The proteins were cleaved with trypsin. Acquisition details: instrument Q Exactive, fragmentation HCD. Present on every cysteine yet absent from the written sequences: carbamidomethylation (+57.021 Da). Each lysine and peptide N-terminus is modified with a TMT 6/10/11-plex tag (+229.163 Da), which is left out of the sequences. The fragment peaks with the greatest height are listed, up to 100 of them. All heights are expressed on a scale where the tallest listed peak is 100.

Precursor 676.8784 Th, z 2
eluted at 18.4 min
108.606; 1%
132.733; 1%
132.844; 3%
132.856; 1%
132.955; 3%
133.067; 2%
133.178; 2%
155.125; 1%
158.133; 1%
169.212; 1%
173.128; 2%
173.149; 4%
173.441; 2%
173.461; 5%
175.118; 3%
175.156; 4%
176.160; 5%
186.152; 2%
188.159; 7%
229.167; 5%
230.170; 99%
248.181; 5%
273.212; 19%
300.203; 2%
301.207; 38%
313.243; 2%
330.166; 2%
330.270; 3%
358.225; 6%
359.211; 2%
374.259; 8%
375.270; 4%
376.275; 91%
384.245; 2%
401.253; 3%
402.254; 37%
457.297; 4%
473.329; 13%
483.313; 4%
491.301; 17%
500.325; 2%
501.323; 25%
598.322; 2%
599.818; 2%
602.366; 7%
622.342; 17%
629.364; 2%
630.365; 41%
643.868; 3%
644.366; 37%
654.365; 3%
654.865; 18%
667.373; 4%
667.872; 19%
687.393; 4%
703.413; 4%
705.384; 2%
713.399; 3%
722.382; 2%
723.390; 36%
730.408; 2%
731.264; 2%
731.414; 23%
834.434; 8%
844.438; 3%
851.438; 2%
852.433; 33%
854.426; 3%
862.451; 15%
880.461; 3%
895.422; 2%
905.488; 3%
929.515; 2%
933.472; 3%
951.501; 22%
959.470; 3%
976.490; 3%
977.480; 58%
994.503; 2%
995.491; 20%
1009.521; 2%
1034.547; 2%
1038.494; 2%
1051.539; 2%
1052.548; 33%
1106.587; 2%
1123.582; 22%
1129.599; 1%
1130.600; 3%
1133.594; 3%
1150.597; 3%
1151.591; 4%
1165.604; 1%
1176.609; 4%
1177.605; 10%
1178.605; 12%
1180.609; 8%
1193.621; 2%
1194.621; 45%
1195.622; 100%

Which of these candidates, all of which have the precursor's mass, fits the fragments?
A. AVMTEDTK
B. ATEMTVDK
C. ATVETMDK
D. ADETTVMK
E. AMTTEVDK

C
Totals of matched b and y ions: 4 for A, 8 for B, 14 for C, 4 for D and 6 for E.

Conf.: high, 99%
Peak annotations: 230.170: intact tag, 273.212: a1, 301.207: b1, 330.166: internal-TVE, 374.259: a2, 376.275: y1, 384.245: b2-H2O, 402.254: b2, 473.329: a3, 483.313: b3-H2O, 491.301: y2, 501.323: b3, 602.366: a4, 622.342: y3, 630.365: b4, 667.872: parent-H2O++, 703.413: a5, 705.384: y4-H2O, 713.399: b5-H2O, 723.390: y4, 731.414: b5, 844.438: b6-H2O, 852.433: y5, 862.451: b6, 951.501: y6, 959.470: b7-H2O, 977.480: b7, 1034.547: y7-H2O, 1052.548: y7